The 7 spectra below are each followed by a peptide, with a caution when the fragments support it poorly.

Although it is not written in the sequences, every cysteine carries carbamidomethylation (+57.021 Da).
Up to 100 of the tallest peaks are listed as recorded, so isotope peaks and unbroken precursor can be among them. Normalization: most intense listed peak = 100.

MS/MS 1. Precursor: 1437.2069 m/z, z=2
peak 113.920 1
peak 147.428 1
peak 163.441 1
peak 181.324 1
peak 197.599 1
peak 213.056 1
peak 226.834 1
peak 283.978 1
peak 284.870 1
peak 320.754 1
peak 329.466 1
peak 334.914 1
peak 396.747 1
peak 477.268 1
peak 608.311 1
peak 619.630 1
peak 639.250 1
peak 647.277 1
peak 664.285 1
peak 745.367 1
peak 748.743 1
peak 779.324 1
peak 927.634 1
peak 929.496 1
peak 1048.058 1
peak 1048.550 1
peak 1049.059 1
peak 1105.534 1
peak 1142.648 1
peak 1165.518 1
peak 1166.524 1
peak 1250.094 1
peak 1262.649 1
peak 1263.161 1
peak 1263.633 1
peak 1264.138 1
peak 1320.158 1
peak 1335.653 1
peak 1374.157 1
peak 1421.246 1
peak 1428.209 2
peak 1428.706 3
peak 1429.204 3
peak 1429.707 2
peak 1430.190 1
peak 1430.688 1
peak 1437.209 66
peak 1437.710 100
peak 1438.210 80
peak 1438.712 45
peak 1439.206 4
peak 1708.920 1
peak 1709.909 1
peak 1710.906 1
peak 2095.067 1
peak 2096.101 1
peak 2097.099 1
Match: SFDSNLDGTLDFKEYVIALHMTTAGK, probability 0.90
Species: Homo sapiens
Precursor neutral mass: 2872.399 Da
Fragment annotation:
y5 477.268
y6 608.311
b6-NH3 647.277
b6 664.285
y7 745.367
b7 779.324
y9 929.496
y19++ 1048.058
b11 1165.518
b11 isotope 1166.524
y23++ 1262.649
y23++ isotope 1263.161
y24++ 1320.158
b24++ 1335.653
precursor-H2O++ 1428.209
precursor-H2O++ isotope 1428.706
precursor-H2O++ 2nd isotope 1429.204
precursor-H2O++ 3rd isotope 1429.707
precursor++ 1437.209
precursor++ isotope 1437.710
precursor++ 2nd isotope 1438.210
precursor++ 3rd isotope 1438.712
y15 1708.920
y15 isotope 1709.909
y15 2nd isotope 1710.906
y19 2095.067

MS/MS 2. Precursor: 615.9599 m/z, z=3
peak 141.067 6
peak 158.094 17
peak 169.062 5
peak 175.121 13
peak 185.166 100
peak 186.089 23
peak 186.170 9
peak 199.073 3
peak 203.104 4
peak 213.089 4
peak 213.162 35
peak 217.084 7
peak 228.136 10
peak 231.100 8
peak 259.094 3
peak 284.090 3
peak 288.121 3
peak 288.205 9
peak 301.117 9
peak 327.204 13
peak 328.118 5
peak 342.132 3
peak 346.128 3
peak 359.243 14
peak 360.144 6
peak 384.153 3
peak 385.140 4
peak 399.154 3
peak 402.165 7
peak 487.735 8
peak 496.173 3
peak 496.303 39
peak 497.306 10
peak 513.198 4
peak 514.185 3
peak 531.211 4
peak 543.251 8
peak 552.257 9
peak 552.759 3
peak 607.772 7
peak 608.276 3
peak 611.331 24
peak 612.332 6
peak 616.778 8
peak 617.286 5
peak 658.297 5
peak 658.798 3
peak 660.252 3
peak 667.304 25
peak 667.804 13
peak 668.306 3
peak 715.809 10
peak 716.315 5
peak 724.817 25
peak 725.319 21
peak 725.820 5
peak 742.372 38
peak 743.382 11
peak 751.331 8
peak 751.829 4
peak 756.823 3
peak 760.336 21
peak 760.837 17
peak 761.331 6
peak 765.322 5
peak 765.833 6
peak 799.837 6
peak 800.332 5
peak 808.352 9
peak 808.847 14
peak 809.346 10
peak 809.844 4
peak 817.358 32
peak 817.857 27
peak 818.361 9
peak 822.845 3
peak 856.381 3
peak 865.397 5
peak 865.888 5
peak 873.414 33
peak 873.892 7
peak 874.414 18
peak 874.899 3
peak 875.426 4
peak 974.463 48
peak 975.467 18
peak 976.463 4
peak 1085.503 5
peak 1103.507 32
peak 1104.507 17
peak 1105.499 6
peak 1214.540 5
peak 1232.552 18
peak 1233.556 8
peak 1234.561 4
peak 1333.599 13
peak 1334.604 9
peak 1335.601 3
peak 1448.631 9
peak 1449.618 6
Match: VLNADTQ[Deamidated]ETMMDHALR, probability 0.99
Species: Homo sapiens
Precursor neutral mass: 1844.858 Da
Fragment annotation:
y1-NH3 158.094
y1 175.121
a2 185.166
int. NA 186.089
a2 isotope 186.170
int. DT-H2O 199.073
int. TQ[Deamidated]-CO 203.104
int. TQ[Deamidated]-H2O 213.089
b2 213.162
int. DT 217.084
int. LN 228.136
int. TQ[Deamidated] 231.100
int. Q[Deamidated]E 259.094
int. ADT 288.121
y2 288.205
int. NAD 301.117
b3 327.204
int. DTQ[Deamidated]-H2O 328.118
int. TQ[Deamidated]E-H2O 342.132
int. DTQ[Deamidated] 346.128
y3 359.243
int. TQ[Deamidated]E 360.144
int. NADT 402.165
y8++ 487.735
y4 496.303
y4 isotope 497.306
y9-H2O++ 543.251
y9++ 552.257
y9++ isotope 552.759
y10-H2O++ 607.772
y10-H2O++ isotope 608.276
y5 611.331
y5 isotope 612.332
y11-H2O++ 658.297
y11-H2O++ isotope 658.798
y11++ 667.304
y11++ isotope 667.804
y11++ 2nd isotope 668.306
y12-H2O++ 715.809
y12-H2O++ isotope 716.315
y12++ 724.817
y12++ isotope 725.319
y12++ 2nd isotope 725.820
y6 742.372
y6 isotope 743.382
y13-H2O++ 751.331
y13-H2O++ isotope 751.829
y13++ 760.336
y13++ isotope 760.837
y14-H2O++ 808.352
y14-NH3++ 808.847
y14-NH3++ isotope 809.346
y14-NH3++ 2nd isotope 809.844
y14++ 817.358
y14++ isotope 817.857
y14++ 2nd isotope 818.361
y7-NH3 856.381
y7 873.414
y15++ 873.892
y7 isotope 874.414
y8 974.463
y8 isotope 975.467
y8 2nd isotope 976.463
y9-H2O 1085.503
y9 1103.507
y9 isotope 1104.507
y10-H2O 1214.540
y10 1232.552
y10 isotope 1233.556
y10 2nd isotope 1234.561
y11 1333.599
y11 isotope 1334.604
y11 2nd isotope 1335.601
y12 1448.631

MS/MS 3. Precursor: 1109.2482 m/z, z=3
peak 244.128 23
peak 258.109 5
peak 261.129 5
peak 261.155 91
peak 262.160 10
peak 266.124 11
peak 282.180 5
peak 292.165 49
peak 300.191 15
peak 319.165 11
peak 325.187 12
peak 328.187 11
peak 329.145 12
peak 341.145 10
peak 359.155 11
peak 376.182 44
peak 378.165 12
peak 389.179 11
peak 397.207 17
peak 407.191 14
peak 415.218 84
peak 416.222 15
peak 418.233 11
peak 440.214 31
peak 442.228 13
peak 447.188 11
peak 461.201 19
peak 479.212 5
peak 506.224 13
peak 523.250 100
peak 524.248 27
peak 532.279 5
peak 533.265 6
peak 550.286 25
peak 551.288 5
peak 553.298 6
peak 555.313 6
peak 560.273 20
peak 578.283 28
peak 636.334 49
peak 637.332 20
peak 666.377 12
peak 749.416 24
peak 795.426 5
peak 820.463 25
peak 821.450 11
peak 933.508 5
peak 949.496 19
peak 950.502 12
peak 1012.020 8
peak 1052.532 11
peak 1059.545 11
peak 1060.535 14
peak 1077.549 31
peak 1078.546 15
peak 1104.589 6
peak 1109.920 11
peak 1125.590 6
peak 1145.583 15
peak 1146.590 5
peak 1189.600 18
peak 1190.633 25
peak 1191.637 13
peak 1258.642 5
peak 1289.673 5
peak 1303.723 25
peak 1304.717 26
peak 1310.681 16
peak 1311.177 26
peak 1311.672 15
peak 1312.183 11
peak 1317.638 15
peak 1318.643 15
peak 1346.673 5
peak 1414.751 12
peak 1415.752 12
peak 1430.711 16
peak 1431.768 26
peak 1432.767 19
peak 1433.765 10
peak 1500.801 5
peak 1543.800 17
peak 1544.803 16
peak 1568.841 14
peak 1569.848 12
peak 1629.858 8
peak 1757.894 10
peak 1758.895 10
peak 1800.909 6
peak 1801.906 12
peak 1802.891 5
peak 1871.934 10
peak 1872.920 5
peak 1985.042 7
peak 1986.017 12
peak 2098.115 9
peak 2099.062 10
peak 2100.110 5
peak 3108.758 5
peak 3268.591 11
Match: SIVDYKPNLDLLEQ[Deamidated]QHQLIQEALIFDNK, probability 0.70; or SIVDYKPNLDLLEQQ[Deamidated]HQLIQEALIFDNK, probability 0.25
Species: Homo sapiens
Precursor neutral mass: 3324.723 Da
Fragment annotation (first sequence):
y2-NH3 244.128
int. Q[Deamidated]Q 258.109
y2 261.155
y2 isotope 262.160
int. QH 266.124
b3-H2O 282.180
int. YK 292.165
b3 300.191
int. PNL 325.187
int. IVD 328.187
int. QEA 329.145
y3-NH3 359.155
y3 376.182
int. VDY 378.165
b4-H2O 397.207
int. DYK 407.191
b4 415.218
b4 isotope 416.222
int. PNLD 440.214
int. IQEA 442.228
y4-NH3 506.224
y4 523.250
y4 isotope 524.248
a5 550.286
a5 isotope 551.288
int. PNLDL 553.298
b5-H2O 560.273
b5 578.283
y5 636.334
y5 isotope 637.332
int. PNLDLL 666.377
y6 749.416
y7 820.463
y8 949.496
y8 isotope 950.502
y9-H2O 1059.545
y9-NH3 1060.535
y9 1077.549
y9 isotope 1078.546
b10 1145.583
b10 isotope 1146.590
y10 1190.633
y10 isotope 1191.637
y11 1303.723
y11 isotope 1304.717
y22++ 1310.681
y22++ isotope 1311.177
y22++ 2nd isotope 1311.672
y22++ 3rd isotope 1312.183
y12-NH3 1414.751
y12-NH3 isotope 1415.752
b13 1500.801
y13 1568.841
y13 isotope 1569.848
b15 1757.894
b15 isotope 1758.895

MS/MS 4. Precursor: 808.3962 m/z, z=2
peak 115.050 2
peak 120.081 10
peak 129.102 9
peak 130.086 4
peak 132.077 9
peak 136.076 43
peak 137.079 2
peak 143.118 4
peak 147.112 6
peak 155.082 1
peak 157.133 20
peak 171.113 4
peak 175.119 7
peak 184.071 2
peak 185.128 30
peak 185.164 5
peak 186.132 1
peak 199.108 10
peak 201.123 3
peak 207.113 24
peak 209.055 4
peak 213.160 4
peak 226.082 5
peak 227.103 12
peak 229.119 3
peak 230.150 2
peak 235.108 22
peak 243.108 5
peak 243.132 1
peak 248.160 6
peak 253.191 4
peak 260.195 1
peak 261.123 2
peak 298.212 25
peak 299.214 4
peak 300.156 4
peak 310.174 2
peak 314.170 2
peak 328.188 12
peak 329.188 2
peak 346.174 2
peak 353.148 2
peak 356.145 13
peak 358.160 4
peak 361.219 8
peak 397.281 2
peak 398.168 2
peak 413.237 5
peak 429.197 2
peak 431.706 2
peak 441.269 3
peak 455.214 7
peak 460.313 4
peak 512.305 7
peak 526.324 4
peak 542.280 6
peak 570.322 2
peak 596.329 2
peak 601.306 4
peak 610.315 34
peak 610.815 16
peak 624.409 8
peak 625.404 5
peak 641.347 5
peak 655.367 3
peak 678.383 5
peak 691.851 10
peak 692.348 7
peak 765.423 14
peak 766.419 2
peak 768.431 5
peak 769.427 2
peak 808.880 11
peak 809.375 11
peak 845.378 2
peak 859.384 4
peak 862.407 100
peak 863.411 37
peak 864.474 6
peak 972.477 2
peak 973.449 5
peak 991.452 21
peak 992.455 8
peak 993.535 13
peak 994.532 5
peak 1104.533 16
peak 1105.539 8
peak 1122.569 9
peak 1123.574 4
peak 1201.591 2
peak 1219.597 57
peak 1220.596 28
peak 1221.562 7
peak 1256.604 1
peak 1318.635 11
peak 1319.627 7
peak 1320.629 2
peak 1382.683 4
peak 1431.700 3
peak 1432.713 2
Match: [Acetyl]-AALVDLEPGTMDSVR, probability 0.90
Species: Homo sapiens
Precursor neutral mass: 1614.778 Da
Fragment annotation:
y1 175.119
int. LVD 328.188
int. LVD isotope 329.188
int. DLE 358.160
y3 361.219
y8++ 431.706
int. LVDL 441.269
int. DLEP 455.214
y8-NH3 845.378
y8 862.407
y8 isotope 863.411
y9-H2O 973.449
y9 991.452
y9 isotope 992.455
y10 1104.533
y10 isotope 1105.539
y12 1318.635
y12 isotope 1319.627
y12 2nd isotope 1320.629
y13 1431.700
y13 isotope 1432.713

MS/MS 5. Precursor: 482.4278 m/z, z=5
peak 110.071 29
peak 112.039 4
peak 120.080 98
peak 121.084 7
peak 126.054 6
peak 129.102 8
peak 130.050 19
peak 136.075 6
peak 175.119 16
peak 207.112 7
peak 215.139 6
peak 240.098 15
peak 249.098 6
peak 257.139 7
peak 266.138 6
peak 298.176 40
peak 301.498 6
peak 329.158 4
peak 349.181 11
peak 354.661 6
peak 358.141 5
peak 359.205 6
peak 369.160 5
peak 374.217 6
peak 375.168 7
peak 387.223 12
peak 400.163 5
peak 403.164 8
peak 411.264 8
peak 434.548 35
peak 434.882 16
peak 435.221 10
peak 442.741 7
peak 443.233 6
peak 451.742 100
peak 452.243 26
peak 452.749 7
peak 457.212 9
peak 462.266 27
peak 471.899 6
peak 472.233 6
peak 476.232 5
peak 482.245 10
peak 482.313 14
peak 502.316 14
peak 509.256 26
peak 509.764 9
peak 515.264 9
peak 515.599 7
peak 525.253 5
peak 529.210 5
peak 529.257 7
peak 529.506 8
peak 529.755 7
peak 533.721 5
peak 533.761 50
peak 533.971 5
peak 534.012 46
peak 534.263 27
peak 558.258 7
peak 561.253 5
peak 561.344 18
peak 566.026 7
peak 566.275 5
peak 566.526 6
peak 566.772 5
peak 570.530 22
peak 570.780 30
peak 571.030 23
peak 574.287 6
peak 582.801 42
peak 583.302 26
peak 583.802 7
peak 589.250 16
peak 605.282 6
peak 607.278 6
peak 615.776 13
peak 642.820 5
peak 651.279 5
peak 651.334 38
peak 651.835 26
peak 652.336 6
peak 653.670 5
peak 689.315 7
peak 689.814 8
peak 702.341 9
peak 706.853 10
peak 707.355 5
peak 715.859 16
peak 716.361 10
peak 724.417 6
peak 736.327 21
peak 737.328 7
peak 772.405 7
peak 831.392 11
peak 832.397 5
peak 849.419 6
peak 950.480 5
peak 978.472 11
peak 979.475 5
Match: [Acetyl]-SFGRDMELEHFDERDKAQR, probability 0.99
Species: Homo sapiens
Precursor neutral mass: 2407.103 Da
Fragment annotation:
imm H 110.071
imm F 120.080
imm F isotope 121.084
b1 130.050
y1 175.119
y7+++ 301.498
int. GRD 329.158
y3 374.217
y6++ 387.223
int. HFD 400.163
y10+++ 434.548
y10+++ isotope 434.882
y7-H2O++ 442.741
y7-NH3++ 443.233
y7++ 451.742
y7++ isotope 452.243
y7++ 2nd isotope 452.749
y4 502.316
y8++ 509.256
y12+++ 515.264
y12+++ isotope 515.599
y9-NH3++ 574.287
y9++ 582.801
y9++ isotope 583.302
y9++ 2nd isotope 583.802
y10-NH3++ 642.820
y10++ 651.334
y10++ isotope 651.835
y10++ 2nd isotope 652.336

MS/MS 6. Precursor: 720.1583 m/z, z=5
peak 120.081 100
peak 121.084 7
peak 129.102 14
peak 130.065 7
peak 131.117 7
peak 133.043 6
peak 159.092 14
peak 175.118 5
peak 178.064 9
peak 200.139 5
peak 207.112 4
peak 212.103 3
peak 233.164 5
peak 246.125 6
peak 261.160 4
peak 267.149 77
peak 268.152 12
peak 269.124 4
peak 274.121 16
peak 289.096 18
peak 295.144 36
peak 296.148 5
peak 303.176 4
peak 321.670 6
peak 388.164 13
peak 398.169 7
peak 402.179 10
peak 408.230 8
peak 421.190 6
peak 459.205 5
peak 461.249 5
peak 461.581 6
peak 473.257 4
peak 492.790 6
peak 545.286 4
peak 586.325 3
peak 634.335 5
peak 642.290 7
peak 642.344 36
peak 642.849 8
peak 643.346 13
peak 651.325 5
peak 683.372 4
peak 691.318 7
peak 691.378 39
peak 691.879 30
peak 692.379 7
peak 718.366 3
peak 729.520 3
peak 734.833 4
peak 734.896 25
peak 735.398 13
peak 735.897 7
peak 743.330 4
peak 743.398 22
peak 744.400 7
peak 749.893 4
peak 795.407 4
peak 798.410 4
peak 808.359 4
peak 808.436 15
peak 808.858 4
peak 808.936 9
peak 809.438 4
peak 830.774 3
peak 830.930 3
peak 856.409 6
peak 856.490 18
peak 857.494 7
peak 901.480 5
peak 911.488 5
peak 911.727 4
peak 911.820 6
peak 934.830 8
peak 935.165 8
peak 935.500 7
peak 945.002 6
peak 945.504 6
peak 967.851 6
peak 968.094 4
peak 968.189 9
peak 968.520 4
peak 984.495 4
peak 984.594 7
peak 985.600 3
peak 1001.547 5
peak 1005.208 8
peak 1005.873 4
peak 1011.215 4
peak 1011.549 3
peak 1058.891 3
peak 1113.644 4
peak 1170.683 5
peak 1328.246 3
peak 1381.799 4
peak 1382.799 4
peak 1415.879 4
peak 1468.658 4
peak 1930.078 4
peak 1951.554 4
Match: FFLCQVAGDAKDKDISWFSPNGEKLTPNQQR, probability 0.90
Species: Homo sapiens
Precursor neutral mass: 3595.755 Da
Fragment annotation:
imm F 120.081
imm F isotope 121.084
imm C(cam) 133.043
imm W 159.092
y1 175.118
a2 267.149
a2 isotope 268.152
int. PNG 269.124
b2 295.144
b2 isotope 296.148
y2 303.176
y5++ 321.670
int. CQV 388.164
int. PNGE 398.169
b3 408.230
int. FLC 421.190
int. CQVA 459.205
y12+++ 461.249
y12+++ isotope 461.581
y8++ 492.790
y4 545.286
y11-NH3++ 634.335
y5 642.344
y5 isotope 643.346
y12++ 691.378
y12++ isotope 691.879
y12++ 2nd isotope 692.379
y13++ 734.896
y13++ isotope 735.398
y13++ 2nd isotope 735.897
y6 743.398
y6 isotope 744.400

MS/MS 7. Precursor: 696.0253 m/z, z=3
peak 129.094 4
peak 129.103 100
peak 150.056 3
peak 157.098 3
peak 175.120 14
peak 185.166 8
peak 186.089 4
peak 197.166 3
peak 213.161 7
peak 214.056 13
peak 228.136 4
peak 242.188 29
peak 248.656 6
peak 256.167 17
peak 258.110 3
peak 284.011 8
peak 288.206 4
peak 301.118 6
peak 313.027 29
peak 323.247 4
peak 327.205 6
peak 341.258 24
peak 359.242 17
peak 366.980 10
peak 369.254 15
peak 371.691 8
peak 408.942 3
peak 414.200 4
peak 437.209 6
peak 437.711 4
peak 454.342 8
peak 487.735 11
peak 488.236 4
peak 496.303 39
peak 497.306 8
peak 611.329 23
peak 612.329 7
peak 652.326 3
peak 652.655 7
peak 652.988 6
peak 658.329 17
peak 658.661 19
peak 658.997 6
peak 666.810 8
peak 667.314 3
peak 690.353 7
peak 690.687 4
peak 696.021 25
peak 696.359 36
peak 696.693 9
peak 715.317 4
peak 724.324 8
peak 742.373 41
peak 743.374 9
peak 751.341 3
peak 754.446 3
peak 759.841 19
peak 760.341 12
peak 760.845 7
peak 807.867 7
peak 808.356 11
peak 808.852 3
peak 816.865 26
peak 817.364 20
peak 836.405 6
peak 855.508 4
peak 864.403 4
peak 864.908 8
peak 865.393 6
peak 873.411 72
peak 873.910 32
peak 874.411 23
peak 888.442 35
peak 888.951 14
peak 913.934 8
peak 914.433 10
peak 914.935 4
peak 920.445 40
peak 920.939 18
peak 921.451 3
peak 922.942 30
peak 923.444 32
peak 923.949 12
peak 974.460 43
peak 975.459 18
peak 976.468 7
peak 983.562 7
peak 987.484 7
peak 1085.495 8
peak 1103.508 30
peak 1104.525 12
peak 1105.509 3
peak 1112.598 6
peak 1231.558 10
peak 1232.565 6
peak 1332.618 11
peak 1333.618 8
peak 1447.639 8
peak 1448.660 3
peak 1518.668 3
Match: IKVLNADTQETMMDHALR, probability 0.99
Species: Homo sapiens
Precursor neutral mass: 2085.054 Da
Fragment annotation:
y1 175.120
int. VL-CO 185.166
int. NA 186.089
int. VL 213.161
int. LN 228.136
b2 242.188
y4++ 248.656
int. QE 258.110
y2 288.206
int. NAD 301.118
b3-H2O 323.247
int. VLN 327.205
b3 341.258
y3 359.242
y6++ 371.691
int. LNAD 414.200
y7++ 437.209
y7++ isotope 437.711
b4 454.342
y8++ 487.735
y8++ isotope 488.236
y4 496.303
y4 isotope 497.306
y5 611.329
y5 isotope 612.329
y17+++ 658.329
y17+++ isotope 658.661
y17+++ 2nd isotope 658.997
y11++ 666.810
y11++ isotope 667.314
precursor-NH3+++ 690.353
precursor-NH3+++ isotope 690.687
precursor+++ 696.021
precursor+++ isotope 696.359
precursor+++ 2nd isotope 696.693
y12-H2O++ 715.317
y12++ 724.324
y6 742.373
y6 isotope 743.374
b7 754.446
y13++ 759.841
y13++ isotope 760.341
y13++ 2nd isotope 760.845
y14-H2O++ 807.867
y14-NH3++ 808.356
y14-NH3++ isotope 808.852
y14++ 816.865
y14++ isotope 817.364
b8 855.508
b15++ 864.403
y7 873.411
y7 isotope 874.411
y16-H2O++ 913.934
y16-H2O++ isotope 914.433
y16-H2O++ 2nd isotope 914.935
y16++ 922.942
y16++ isotope 923.444
y16++ 2nd isotope 923.949
y8 974.460
y8 isotope 975.459
y8 2nd isotope 976.468
b9 983.562
y9-H2O 1085.495
y9 1103.508
b10 1112.598
y10 1231.558
y10 isotope 1232.565
y11 1332.618
y11 isotope 1333.618
y12 1447.639
y13 1518.668

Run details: Species of origin: Homo sapiens. Proteolysis was carried out with trypsin. Fragmented by HCD.